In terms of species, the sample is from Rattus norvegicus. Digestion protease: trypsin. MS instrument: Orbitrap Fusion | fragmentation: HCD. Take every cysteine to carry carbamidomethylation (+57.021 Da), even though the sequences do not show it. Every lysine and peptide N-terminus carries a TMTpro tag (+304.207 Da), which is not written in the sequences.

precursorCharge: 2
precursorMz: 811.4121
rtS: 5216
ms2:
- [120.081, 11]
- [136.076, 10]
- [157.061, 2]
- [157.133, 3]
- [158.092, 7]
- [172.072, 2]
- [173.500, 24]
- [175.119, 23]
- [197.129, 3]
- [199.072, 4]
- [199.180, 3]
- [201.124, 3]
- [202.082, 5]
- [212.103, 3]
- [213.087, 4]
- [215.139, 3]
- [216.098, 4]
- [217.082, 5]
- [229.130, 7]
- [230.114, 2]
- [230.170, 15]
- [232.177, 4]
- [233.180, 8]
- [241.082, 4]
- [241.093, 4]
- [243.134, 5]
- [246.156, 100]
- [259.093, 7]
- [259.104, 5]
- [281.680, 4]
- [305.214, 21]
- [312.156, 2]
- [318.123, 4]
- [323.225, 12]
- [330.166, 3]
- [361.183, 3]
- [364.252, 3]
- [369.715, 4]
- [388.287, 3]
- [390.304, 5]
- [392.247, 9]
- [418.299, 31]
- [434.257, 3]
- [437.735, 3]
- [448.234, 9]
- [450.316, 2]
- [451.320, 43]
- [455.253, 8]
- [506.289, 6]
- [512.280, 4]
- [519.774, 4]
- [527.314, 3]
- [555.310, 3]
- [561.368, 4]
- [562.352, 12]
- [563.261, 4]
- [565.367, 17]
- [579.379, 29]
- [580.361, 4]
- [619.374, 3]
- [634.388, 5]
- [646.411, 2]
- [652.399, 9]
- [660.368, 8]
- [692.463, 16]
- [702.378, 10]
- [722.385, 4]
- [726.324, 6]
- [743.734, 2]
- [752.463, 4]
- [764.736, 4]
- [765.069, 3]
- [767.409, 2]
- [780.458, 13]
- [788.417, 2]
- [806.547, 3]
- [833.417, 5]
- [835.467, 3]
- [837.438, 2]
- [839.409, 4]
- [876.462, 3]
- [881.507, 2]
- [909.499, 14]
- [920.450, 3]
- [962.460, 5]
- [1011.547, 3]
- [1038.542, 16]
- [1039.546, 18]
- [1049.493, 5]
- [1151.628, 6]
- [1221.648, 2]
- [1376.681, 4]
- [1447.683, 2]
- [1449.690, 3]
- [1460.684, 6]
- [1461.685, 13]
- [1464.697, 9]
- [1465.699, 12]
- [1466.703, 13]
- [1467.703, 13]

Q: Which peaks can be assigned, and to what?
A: 175.119: y1 +R, 246.156: y2 +A, 361.183: y3 +D, 660.368: y6 +SLV, 920.450: y8 +ME, 392.247: b1 +S, 555.310: b2 +Y, 702.378: b3 +F, 833.417: b4 +M, 962.460: b5 +E, 1049.493: b6 +S, 1376.681: b9 +LVD, 158.092: y1-NH3, 229.130: y2-NH3, 364.252: a1, 527.314: a2, 312.156: int ESL-H2O, 330.166: int ESL, 120.081: Imm-F, 136.076: Imm-Y, 305.214: whole tag

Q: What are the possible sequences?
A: SYFMESLVDAR
Probability correct: 99%

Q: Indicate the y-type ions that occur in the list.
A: y1, y2, y3, y6 and y8.